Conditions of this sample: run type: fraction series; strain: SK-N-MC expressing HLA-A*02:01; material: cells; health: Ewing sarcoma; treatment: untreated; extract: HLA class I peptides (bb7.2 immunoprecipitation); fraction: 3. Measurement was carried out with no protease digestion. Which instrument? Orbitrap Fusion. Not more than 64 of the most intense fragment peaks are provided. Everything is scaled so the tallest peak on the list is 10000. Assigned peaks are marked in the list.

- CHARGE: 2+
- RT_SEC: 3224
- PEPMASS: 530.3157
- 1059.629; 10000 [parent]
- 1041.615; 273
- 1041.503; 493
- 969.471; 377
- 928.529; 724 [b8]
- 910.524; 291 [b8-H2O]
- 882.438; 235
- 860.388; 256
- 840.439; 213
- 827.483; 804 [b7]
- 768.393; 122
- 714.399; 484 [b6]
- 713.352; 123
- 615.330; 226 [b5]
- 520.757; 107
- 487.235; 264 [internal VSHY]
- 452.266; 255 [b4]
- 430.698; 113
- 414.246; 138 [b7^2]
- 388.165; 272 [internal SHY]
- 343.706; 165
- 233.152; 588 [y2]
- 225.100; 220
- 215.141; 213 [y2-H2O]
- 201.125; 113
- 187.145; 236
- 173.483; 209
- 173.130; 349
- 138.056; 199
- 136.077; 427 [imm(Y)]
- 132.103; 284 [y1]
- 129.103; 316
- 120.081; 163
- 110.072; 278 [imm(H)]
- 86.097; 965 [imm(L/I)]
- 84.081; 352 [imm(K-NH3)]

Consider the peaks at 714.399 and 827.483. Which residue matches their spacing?
It works out to 113.084, which fits leucine or isoleucine (L/I) (residue mass 113.084).

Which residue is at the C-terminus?
L/I, leucine or isoleucine.

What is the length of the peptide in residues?
Length: 9 residues.

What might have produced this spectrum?
KVSHYVLTI
Confidence: 0.99

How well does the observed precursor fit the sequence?
Referenced to the computed m/z of 530.3135, the error is +4.2 ppm.